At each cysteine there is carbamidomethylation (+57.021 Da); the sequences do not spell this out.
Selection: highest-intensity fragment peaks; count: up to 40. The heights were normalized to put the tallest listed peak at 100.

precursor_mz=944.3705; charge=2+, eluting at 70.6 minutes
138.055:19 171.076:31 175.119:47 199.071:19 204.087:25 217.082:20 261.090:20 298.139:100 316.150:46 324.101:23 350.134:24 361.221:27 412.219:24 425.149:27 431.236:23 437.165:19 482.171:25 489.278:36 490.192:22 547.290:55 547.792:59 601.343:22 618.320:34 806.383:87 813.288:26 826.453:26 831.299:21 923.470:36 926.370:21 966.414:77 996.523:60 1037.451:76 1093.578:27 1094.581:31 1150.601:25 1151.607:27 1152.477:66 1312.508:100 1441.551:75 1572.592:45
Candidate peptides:
  N[Deamidated]TVMECDACGMQ[Deamidated]QSVR (confidence 95%)
Modified residues: deamidation on N1 and deamidation on Q12
Calculated monoisotopic mass: 1886.7267 Da
Error: -0.1 ppm
Intensity explained: 56%
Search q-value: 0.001
Source protein: Cartilage oligomeric matrix protein (COMP, P49747)
Organism: Homo sapiens
Precursor neutral mass: 1886.726 Da
Peak assignments:
ion	m/z
y1	175.119
y3	361.221
y4	489.278
y5	618.320
y7	806.383
y8	966.414
y9	1037.451
y10	1152.477
y11	1312.508
y12	1441.551
y13	1572.592
b2	217.082
b3	316.150
b2-18	199.071
b3-18	298.139
internal ME	261.090

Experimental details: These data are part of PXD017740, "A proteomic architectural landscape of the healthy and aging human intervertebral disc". The sample analysed here came from Homo sapiens. The digest was prepared with trypsin. For these measurements the instrument was Orbitrap Fusion Lumos and fragmentation was done by HCD.